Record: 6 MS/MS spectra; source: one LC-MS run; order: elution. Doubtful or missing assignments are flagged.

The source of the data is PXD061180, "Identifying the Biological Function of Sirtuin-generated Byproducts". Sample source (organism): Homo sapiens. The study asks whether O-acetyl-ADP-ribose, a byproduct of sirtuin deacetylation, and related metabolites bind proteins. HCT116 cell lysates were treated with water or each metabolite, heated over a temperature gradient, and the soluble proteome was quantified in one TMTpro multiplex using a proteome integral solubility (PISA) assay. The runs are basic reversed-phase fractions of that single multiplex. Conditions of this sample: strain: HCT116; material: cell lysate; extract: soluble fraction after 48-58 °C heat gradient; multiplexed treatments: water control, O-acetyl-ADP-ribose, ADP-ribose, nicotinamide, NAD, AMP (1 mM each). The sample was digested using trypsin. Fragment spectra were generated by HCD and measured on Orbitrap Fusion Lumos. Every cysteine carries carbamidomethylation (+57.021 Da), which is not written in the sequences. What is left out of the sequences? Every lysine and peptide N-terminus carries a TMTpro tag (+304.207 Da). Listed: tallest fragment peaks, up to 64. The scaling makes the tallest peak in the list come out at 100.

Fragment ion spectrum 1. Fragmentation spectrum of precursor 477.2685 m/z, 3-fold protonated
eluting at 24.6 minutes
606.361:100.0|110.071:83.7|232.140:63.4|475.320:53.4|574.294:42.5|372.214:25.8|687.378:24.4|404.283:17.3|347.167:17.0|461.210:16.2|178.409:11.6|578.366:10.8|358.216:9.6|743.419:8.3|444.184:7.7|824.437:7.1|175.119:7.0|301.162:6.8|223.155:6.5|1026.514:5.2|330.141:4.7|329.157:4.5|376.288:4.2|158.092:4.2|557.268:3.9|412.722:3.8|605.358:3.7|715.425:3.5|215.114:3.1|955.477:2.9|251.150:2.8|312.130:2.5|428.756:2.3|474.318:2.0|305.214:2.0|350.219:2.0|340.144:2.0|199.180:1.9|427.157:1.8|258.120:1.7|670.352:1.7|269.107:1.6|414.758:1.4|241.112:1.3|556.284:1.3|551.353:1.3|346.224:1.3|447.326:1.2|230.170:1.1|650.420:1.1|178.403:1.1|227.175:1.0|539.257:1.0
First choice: VAMHILNN[+0.9840]GR
P(correct): 0.99
Modified residues: deamidation on N8; Molecular formula: C55[13C]7H105N17[15N]2O17S; Protein's organism: Homo sapiens; Measured neutral mass: 1428.784 Da
Peak labels: [(110.071, "imm(H)"), (158.092, "y1-NH3"), (175.119, "y1"), (199.180, "int IL-CO"), (215.114, "y2-NH3"), (223.155, "int HI-CO"), (227.175, "int IL"), (232.140, "y2"), (241.112, "int MH-CO"), (251.150, "int HI"), (269.107, "int MH"), (305.214, "cleaved tag"), (329.157, "y3-H2O"), (330.141, "y3-NH3"), (340.144, "int AMH"), (347.167, "y3"), (372.214, "b4 2+"), (376.288, "a1"), (404.283, "b1"), (412.722, "y7 2+"), (428.756, "b5 2+"), (444.184, "y4-NH3"), (447.326, "a2"), (461.210, "y4"), (475.320, "b2"), (557.268, "y5-NH3"), (574.294, "y5"), (578.366, "a3"), (606.361, "b3"), (670.352, "y6-NH3"), (687.378, "y6"), (715.425, "a4"), (743.419, "b4"), (824.437, "y7"), (955.477, "y8"), (1026.514, "y9")]

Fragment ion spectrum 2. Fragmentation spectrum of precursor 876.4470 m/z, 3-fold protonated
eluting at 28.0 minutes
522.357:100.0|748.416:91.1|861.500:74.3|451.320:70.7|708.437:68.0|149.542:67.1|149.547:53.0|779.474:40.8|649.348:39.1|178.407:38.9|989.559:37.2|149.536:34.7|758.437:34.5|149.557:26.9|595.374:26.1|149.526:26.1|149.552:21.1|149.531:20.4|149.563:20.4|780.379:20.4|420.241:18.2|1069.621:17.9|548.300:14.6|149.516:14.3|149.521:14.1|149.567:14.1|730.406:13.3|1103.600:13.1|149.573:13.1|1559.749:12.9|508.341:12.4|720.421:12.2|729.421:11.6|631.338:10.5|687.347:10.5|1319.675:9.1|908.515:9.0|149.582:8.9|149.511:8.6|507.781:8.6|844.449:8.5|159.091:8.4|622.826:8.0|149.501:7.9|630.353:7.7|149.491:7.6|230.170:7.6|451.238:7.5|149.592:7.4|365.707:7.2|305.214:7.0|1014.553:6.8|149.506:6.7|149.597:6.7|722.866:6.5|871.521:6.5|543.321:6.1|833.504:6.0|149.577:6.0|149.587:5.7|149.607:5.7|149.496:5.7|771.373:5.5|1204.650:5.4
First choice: DQTVIQNTDGN[+0.9840]NNEAWAK
P(correct): 0.35
Next best: DQTVIQNTDGNN[+0.9840]NEAWAK, probability 0.30; DQTVIQNTDGNNN[+0.9840]EAWAK, probability 0.20; DQTVIQNTDGNNNEAWAK as its M+1 isotope, probability 0.05
Protein's organism: Bos taurus; Measured neutral mass: 2626.319 Da
Peak labels, taking the likeliest candidate: [(159.091, "imm(W)"), (305.214, "cleaved tag"), (420.241, "b1"), (451.320, "y1"), (522.357, "y2"), (548.300, "b2"), (631.338, "b3-H2O"), (649.348, "b3"), (708.437, "y3"), (720.421, "a4"), (730.406, "b4-H2O"), (748.416, "b4"), (779.474, "y4"), (833.504, "a5"), (861.500, "b5"), (908.515, "y5"), (989.559, "b6"), (1103.600, "b7"), (1204.650, "b8"), (1319.675, "b9")]

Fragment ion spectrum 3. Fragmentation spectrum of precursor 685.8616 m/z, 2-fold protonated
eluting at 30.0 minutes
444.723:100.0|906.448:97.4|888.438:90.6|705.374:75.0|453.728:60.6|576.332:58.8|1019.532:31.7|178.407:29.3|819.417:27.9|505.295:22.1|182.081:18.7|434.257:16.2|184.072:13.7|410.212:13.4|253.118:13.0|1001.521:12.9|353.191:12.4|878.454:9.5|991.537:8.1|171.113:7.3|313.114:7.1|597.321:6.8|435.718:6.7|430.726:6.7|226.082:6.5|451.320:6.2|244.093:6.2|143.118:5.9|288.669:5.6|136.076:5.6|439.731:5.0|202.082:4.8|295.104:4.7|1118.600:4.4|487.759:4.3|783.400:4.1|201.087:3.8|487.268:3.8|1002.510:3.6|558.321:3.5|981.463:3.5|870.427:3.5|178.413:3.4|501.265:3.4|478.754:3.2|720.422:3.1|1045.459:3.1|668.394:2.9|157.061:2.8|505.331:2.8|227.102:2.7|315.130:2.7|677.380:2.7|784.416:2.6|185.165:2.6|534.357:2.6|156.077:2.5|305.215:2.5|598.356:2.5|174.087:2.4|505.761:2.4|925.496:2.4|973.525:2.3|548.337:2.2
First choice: EAAENSLVAY
P(correct): 0.99
Modified residues: only the fixed ones; Molecular formula: C54[13C]7H96N12[15N]2O21; Protein's organism: Homo sapiens; Measured neutral mass: 1369.709 Da
Peak labels: [(136.076, "imm(Y)"), (143.118, "int VA-CO"), (171.113, "int VA"), (174.087, "int NS-CO"), (182.081, "y1"), (184.072, "int NS-H2O"), (201.087, "int AE"), (202.082, "int NS"), (226.082, "int EN-H2O"), (244.093, "int EN"), (253.118, "y2"), (305.215, "cleaved tag"), (315.130, "int AEN"), (434.257, "b1"), (505.295, "b2"), (548.337, "a3"), (558.321, "b3-H2O"), (576.332, "b3"), (677.380, "a4"), (705.374, "b4"), (819.417, "b5"), (878.454, "a6"), (888.438, "b6-H2O"), (906.448, "b6"), (991.537, "a7"), (1001.521, "b7-H2O"), (1002.510, "b7-NH3"), (1019.532, "b7"), (1118.600, "b8")]

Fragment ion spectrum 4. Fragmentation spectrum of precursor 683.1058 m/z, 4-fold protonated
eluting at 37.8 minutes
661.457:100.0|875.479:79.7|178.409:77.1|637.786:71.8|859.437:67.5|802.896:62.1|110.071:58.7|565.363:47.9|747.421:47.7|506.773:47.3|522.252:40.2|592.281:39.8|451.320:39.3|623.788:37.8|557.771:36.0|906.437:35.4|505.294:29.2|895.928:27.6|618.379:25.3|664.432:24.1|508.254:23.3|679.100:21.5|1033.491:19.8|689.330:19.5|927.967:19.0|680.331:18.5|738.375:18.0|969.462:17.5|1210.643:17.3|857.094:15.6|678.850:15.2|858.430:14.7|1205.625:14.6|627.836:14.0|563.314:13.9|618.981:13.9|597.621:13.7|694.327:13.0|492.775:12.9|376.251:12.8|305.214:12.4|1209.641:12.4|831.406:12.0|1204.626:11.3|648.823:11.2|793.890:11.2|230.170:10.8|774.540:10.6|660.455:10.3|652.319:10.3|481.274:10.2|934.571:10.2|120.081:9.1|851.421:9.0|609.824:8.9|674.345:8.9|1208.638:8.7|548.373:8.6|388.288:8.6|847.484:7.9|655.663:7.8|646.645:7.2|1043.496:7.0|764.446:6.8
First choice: AELEQHLEQEQEFQVNK plus a sodium ion in place of a proton (+21.982 Da), site not determined
P(correct): 0.90
Protein's organism: Homo sapiens; Measured neutral mass: 2728.394 Da
Peak labels: [(110.071, "imm(H)"), (120.081, "imm(F)"), (305.214, "cleaved tag"), (376.251, "b1"), (451.320, "y1"), (505.294, "b2"), (506.773, "b6 2+"), (508.254, "int LEQH"), (563.314, "b7 2+"), (565.363, "y2"), (609.824, "y7 2+"), (618.379, "b3"), (618.981, "y12 3+"), (627.836, "b8 2+"), (664.432, "y3"), (674.345, "y8 2+"), (678.850, "p-NH3 4+"), (679.100, "p-NH3 4+ M+1"), (738.375, "y9 2+"), (747.421, "b4"), (793.890, "y10-H2O 2+"), (802.896, "y10 2+"), (847.484, "a5"), (859.437, "y11 2+"), (875.479, "b5"), (895.928, "b12 2+"), (927.967, "y12 2+"), (969.462, "b13 2+"), (1033.491, "b14 2+")]

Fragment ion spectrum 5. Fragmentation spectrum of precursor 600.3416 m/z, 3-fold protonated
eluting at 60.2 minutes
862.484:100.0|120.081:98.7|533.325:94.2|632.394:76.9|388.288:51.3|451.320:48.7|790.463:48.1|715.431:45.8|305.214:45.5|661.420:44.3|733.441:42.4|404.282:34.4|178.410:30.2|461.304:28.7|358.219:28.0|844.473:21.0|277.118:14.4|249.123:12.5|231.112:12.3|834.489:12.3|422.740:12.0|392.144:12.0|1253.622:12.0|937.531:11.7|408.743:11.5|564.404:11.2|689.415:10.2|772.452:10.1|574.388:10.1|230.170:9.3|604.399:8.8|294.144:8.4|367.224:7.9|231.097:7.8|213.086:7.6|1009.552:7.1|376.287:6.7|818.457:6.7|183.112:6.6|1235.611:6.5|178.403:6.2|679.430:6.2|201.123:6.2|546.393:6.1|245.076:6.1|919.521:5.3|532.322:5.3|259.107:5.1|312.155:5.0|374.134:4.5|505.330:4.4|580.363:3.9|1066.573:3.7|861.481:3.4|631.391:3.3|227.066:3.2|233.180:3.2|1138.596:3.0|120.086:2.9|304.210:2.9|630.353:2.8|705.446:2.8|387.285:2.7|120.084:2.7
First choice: VEVTEFED[-18.0106]IK
P(correct): 0.85
Modified residues: dehydration on D8; Molecular formula: C70[13C]14H133N13[15N]4O25; Measured neutral mass: 1798.003 Da
Peak labels: [(120.081, "imm(F)"), (183.112, "int VT-H2O"), (201.123, "int VT"), (213.086, "int TE-H2O"), (227.066, "int ED[-18.0106]"), (231.097, "int TE"), (249.123, "int EF-CO"), (259.107, "int EF-H2O"), (277.118, "int EF"), (305.214, "cleaved tag"), (374.134, "int FED[-18.0106]"), (376.287, "a1"), (404.282, "b1"), (451.320, "y1"), (505.330, "a2"), (533.325, "b2"), (546.393, "y2-H2O"), (564.404, "y2"), (604.399, "a3"), (632.394, "b3"), (661.420, "y3"), (705.446, "a4"), (715.431, "b4-H2O"), (733.441, "b4"), (772.452, "y4-H2O"), (790.463, "y4"), (834.489, "a5"), (844.473, "b5-H2O"), (862.484, "b5"), (919.521, "y5-H2O"), (937.531, "y5"), (1009.552, "b6"), (1066.573, "y6"), (1138.596, "b7"), (1235.611, "b8")]

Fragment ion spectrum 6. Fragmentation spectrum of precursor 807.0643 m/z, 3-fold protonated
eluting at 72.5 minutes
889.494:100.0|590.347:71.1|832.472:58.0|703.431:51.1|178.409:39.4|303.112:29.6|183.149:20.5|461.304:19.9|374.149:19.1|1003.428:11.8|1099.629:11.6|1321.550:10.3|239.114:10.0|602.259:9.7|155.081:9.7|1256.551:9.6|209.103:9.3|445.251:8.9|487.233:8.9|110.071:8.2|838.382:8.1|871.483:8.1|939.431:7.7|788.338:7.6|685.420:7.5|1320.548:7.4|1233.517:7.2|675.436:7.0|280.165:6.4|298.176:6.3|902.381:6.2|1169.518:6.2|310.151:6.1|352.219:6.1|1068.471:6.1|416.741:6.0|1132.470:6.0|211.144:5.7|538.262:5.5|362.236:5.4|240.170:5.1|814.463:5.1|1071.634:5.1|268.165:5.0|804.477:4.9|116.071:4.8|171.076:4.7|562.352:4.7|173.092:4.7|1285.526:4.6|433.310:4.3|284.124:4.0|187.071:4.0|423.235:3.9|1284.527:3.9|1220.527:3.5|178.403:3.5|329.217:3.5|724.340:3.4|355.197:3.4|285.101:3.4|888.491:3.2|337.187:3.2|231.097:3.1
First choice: GVEIEGPLSTETNWDIAHM[+15.9949]
P(correct): 0.90
Next best: GVEIEGPLSTETNWDIAH[+15.9949]M, probability 0.10
Localization is not certain.
Modified residues: oxidation on M19; Molecular formula: C99[13C]7H164N24[15N]2O36S; Protein's organism: Homo sapiens; Measured neutral mass: 2418.171 Da
Peak labels, taking the likeliest candidate: [(110.071, "imm(H)"), (155.081, "int GP"), (183.149, "int PL-CO"), (187.071, "int EG"), (209.103, "int AH"), (211.144, "int PL"), (231.097, "int TE"), (239.114, "y2-CH4SO"), (268.165, "int GPL"), (280.165, "int PLS-H2O"), (284.124, "int EGP"), (285.101, "y2-H2O"), (298.176, "int PLS"), (303.112, "y2"), (310.151, "y3-CH4SO"), (355.197, "int GPLS"), (362.236, "b1"), (374.149, "y3"), (423.235, "y4-CH4SO"), (433.310, "a2"), (461.304, "b2"), (487.233, "y4"), (538.262, "y5-CH4SO"), (562.352, "a3"), (590.347, "b3"), (602.259, "y5"), (675.436, "a4"), (685.420, "b4-H2O"), (703.431, "b4"), (724.340, "y6-CH4SO"), (788.338, "y6"), (804.477, "a5"), (814.463, "b5-H2O"), (832.472, "b5"), (838.382, "y7-CH4SO"), (871.483, "b6-H2O"), (889.494, "b6"), (902.381, "y7"), (939.431, "y8-CH4SO"), (1003.428, "y8"), (1068.471, "y9-CH4SO"), (1071.634, "a8"), (1099.629, "b8"), (1132.470, "y9"), (1169.518, "y10-CH4SO"), (1233.517, "y10"), (1256.551, "y11-CH4SO"), (1320.548, "y11"), (1321.550, "y11 M+1")]